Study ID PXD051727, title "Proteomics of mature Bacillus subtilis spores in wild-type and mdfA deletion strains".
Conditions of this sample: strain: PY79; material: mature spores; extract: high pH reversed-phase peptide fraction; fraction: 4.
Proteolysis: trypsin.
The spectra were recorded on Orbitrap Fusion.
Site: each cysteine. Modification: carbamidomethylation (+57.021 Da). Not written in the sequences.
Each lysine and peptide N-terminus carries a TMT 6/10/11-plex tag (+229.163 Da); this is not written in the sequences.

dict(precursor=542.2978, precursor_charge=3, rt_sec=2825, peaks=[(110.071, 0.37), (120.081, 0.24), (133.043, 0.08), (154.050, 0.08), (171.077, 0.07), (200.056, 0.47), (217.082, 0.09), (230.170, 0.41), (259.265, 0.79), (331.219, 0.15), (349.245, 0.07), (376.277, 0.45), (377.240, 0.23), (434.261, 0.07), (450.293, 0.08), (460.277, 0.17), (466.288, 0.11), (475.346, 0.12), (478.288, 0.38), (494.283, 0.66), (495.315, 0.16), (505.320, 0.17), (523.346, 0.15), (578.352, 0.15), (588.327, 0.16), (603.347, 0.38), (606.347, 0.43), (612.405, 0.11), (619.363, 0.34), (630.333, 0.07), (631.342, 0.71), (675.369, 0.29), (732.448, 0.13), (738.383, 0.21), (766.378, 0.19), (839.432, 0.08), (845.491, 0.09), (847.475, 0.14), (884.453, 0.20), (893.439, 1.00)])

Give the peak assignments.
376.277 is y1+ +K; 505.320 is y2+ +E; 619.363 is y3+ +N; 732.448 is y4+ +I; 847.475 is y5+ +D; 331.219 is b1+ +T; 494.283 is b2+ +Y; 631.342 is b3+ +H; 893.439 is b5+ +FD; 466.288 is a2+; 603.347 is a3+; 110.071 is immonium H; 120.081 is immonium F; 230.170 is intact tag

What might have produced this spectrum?
TYHFDINEK
How sure: 0.99

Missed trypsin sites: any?
No.